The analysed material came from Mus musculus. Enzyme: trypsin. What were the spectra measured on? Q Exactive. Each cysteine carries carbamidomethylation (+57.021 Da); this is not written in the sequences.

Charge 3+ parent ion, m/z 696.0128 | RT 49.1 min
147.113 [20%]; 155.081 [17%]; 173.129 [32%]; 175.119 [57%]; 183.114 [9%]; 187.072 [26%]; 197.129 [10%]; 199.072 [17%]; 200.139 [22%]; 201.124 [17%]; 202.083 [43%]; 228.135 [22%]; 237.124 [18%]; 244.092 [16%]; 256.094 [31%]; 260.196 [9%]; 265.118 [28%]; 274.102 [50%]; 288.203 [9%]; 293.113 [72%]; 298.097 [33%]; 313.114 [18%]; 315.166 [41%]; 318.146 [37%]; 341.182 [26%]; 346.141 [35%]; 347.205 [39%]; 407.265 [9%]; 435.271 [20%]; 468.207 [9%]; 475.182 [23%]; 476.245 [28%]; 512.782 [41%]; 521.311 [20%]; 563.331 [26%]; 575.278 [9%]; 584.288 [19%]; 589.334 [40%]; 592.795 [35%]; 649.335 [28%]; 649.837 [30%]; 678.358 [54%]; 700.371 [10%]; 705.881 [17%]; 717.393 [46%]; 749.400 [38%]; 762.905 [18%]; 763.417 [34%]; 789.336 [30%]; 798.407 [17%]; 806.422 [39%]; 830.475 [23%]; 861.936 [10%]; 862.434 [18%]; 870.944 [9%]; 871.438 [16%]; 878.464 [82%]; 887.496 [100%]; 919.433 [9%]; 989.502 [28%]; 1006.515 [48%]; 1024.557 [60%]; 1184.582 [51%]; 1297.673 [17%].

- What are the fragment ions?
  155.081 a2
175.119 y1
200.139 NL-28 internal
202.083 SN internal
228.135 NL internal
265.118 YE-28 internal
293.113 YE internal
298.097 CH internal
315.166 SNL internal
318.146 a3
346.141 b3
347.205 y3
468.207 ICHG internal
475.182 b4
476.245 y4
512.782 y9^2
584.288 y10-17^2
589.334 y5
592.795 y10^2
649.335 y11^2
649.837 y11^2+i
700.371 y6-17
705.881 y12^2
717.393 y6
762.905 y13^2
789.336 b7
806.422 y14^2
830.475 y7
861.936 y15-18^2
862.434 y15-17^2
870.944 y15^2
887.496 y8
1024.557 y9
1184.582 y10
1297.673 y11

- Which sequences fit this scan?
  (pyro)-QAYESNLICHGLQLEATR (0.90)

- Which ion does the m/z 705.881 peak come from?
  The peak at m/z 705.881 belongs to y12^2, i.e. the last 12 residues (LICHGLQLEATR), charge 2+.

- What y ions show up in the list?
  y1, y3, y4, y5, y6, y7, y8, y9, y10, y11, y12, y13, y14 and y15.